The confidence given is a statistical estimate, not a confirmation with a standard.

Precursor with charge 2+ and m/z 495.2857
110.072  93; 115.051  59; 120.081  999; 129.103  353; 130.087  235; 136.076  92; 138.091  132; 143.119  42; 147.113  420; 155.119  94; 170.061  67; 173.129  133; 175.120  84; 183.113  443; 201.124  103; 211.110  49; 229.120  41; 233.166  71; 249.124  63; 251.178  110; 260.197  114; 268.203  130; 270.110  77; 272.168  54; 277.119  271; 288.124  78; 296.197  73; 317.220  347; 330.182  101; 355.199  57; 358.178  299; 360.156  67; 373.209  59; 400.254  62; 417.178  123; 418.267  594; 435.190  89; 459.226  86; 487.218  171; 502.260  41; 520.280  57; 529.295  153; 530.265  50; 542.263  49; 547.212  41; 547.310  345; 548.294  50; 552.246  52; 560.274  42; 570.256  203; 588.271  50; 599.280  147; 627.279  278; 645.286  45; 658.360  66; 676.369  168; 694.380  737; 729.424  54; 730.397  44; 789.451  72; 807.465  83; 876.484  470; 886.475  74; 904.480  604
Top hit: LS[Dehydrated]IFETGIK 0.85
Formula: C47H76N10O13
Calculated mass: 988.5593 Da
Intensity explained: 63%
Measured neutral mass: 988.557 Da
Residues whose order the peaks leave open: none
Peak annotations:
110.072  93 [?]; 115.051  59 [?]; 120.081  999 [imm(F)]; 129.103  353 [y1-H2O]; 130.087  235 [y1-NH3]; 136.076  92 [?]; 138.091  132 [?]; 143.119  42 [?]; 147.113  420 [y1]; 155.119  94 [a2]; 170.061  67 [?]; 173.129  133 [?]; 175.120  84 [?]; 183.113  443 [b2]; 201.124  103 [y4-NH3 2+]; 211.110  49 [?]; 229.120  41 [?]; 233.166  71 [?]; 249.124  63 [int FE-CO]; 251.178  110 [?]; 260.197  114 [y2]; 268.203  130 [a3]; 270.110  77 [?]; 272.168  54 [?]; 277.119  271 [int FE]; 288.124  78 [?]; 296.197  73 [b3]; 317.220  347 [y3]; 330.182  101 [int S[Dehydrated]IF]; 355.199  57 [?]; 358.178  299 [?]; 360.156  67 [?]; 373.209  59 [?]; 400.254  62 [y4-H2O]; 417.178  123 [?]; 418.267  594 [y4]; 435.190  89 [int FETG]; 459.226  86 [int S[Dehydrated]IFE]; 487.218  171 [?]; 502.260  41 [?]; 520.280  57 [?]; 529.295  153 [y5-H2O]; 530.265  50 [?]; 542.263  49 [?]; 547.212  41 [?]; 547.310  345 [y5]; 548.294  50 [?]; 552.246  52 [?]; 560.274  42 [?]; 570.256  203 [?]; 588.271  50 [?]; 599.280  147 [?]; 627.279  278 [?]; 645.286  45 [?]; 658.360  66 [?]; 676.369  168 [y6-H2O]; 694.380  737 [y6]; 729.424  54 [?]; 730.397  44 [?]; 789.451  72 [y7-H2O]; 807.465  83 [y7]; 876.484  470 [y8]; 886.475  74 [?]; 904.480  604 [?]

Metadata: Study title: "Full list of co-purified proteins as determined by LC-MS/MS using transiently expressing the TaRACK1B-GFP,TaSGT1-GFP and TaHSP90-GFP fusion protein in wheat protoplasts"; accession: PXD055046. Organism of origin: Triticum aestivum. GFP-tagged wheat proteins TaRACK1B, TaSGT1 and TaHSP90 were transiently expressed in wheat protoplasts and immunoprecipitated to identify their co-purifying interacting proteins by LC-MS/MS. Each run holds the pull-down of one bait protein. The sample: material: protoplasts; genotype: transient expression of TaSGT1-GFP; treatment: bait TaSGT1-GFP; time: 16 h after transfection; extract: immunoprecipitation eluate. Protease for the digest: trypsin. Fragmentation | HCD.